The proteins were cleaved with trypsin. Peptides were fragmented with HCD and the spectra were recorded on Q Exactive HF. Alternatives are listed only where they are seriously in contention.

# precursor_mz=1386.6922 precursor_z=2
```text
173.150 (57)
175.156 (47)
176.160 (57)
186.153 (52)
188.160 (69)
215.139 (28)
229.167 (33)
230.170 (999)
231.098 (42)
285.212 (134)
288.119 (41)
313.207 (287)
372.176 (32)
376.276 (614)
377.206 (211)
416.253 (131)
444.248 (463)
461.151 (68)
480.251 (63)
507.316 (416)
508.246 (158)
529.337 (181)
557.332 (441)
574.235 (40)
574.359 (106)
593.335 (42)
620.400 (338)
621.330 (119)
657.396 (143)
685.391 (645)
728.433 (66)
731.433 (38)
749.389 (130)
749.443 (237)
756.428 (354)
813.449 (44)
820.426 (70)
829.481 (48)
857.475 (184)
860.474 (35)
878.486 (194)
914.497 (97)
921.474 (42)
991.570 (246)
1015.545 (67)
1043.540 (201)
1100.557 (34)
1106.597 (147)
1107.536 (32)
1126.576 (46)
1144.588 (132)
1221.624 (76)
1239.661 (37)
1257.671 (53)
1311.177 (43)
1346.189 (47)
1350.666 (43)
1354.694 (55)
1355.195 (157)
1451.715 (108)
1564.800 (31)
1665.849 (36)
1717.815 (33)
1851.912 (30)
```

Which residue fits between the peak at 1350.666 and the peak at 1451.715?
Gap: 101.049 | Match: threonine (T) | Residue mass: 101.048

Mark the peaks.
whole tag = 230.170, b4-CH4SO = 685.391, y1 = 376.276, b2-CH4SO = 444.248, b3-CH4SO = 557.332, y2 = 507.316, b5-CH4SO = 756.428, y3 = 620.400, y6 = 991.570, y4 = 749.443, b1 = 377.206, b8-CH4SO = 1043.540, y5 = 878.486, b6-CH4SO = 857.475, b2 = 508.246, precursor-CH4SO++ isotope = 1355.195, y7 = 1106.597, b9-CH4SO = 1144.588, b4 = 749.389, b3 = 621.330, y10 = 1451.715, b7-CH4SO = 914.497, y8 = 1221.624, b5 = 820.426, int. TEDD = 461.151, a2 = 480.251, precursor-CH4SO++ = 1354.694, b10-CH4SO = 1257.671, y9 = 1350.666, b6 = 921.474, a3 = 593.335, int. TGE = 288.119, y4-H2O = 731.433, y12 = 1665.849, y5-H2O = 860.474, b14-CH4SO = 1717.815, b8 = 1107.536, int. IEE = 372.176, y11 = 1564.800, y14 = 1851.912

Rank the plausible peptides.
[TMT6plex]-M[Oxidation]MLQATGETITEDDIEELMK[TMT6plex]
P(correct): 0.98

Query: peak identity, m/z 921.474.
The ion b6 gives the peak at m/z 921.474; it corresponds to the first 6 residues (MMLQAT), charge 1+.

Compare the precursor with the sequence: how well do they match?
The theoretical m/z is 1386.6915, which gives an error of +0.5 ppm.

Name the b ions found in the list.
b1, b2, b3, b4, b5, b6 and b8.